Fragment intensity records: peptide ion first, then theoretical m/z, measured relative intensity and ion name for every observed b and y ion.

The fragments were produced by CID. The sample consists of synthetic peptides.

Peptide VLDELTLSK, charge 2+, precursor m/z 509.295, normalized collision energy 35
213.160; 190 <b2> | 234.145; 30 <y2> | 328.187; 50 <b3> |
347.229; 40 <y3> | 448.277; 100 <y4> | 457.229; 40 <b4> |
459.761; 30 <y8^2> | 561.361; 70 <y5> | 570.313; 40 <b5> |
671.361; 20 <b6> | 690.403; 90 <y6> | 784.445; 20 <b7> |
805.430; 999 <y7> | 871.477; 10 <b8> | 918.514; 80 <y8>

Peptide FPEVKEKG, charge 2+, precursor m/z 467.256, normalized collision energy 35
204.134; 20 <y2> | 245.128; 80 <b2> | 333.177; 20 <y3> |
345.195; 30 <y6^2> | 374.171; 60 <b3> | 393.721; 999 <y7^2> |
429.740; 320 <b7^2> | 461.272; 110 <y4> | 473.239; 10 <b4> |
560.340; 100 <y5> | 601.334; 10 <b5> | 689.383; 210 <y6> |
730.377; 20 <b6> | 786.436; 80 <y7>

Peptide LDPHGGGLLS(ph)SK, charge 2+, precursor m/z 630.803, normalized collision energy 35
234.145; 20 <y2> | 371.181; 20 <y7^2> | 399.691; 10 <y8^2> |
401.143; 20 <y3> | 430.735; 10 <b9^2> | 463.230; 20 <b4> |
468.221; 789 <y9^2> | 514.227; 20 <y4> | 516.747; 999 <y10^2> |
520.251; 30 <b5> | 574.261; 40 <y11^2> | 577.273; 30 <b6> |
741.354; 20 <y7> | 747.378; 20 <b8> | 798.376; 50 <y8> |
860.462; 30 <b9> | 1032.487; 20 <y10>

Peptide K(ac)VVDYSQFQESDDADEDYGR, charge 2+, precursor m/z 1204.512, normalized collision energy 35
369.250; 60 <b3> | 395.204; 170 <y3> | 484.277; 110 <b4> |
510.231; 130 <y4> | 639.273; 230 <y5> | 647.340; 140 <b5> |
734.372; 70 <b6> | 734.833; 40 <b12^2> | 754.300; 350 <y6> |
825.337; 340 <y7> | 862.430; 130 <b7> | 881.345; 20 <y15^2> |
885.379; 20 <b15^2> | 940.364; 350 <y8> | 962.877; 20 <y16^2> |
1009.499; 260 <b8> | 1020.391; 10 <y17^2> | 1055.391; 320 <y9> |
1069.925; 110 <y18^2> | 1119.459; 80 <y19^2> | 1137.557; 310 <b9> |
1142.423; 999 <y10> | 1266.600; 320 <b10> | 1271.466; 619 <y11> |
1353.632; 100 <b11> | 1399.524; 420 <y12> | 1468.659; 150 <b12> |
1546.593; 619 <y13> | 1583.686; 130 <b13> | 1654.723; 90 <b14> |
1674.651; 180 <y14> | 1761.683; 450 <y15> | 1769.750; 110 <b15> |
1898.793; 70 <b16> | 1924.747; 200 <y16>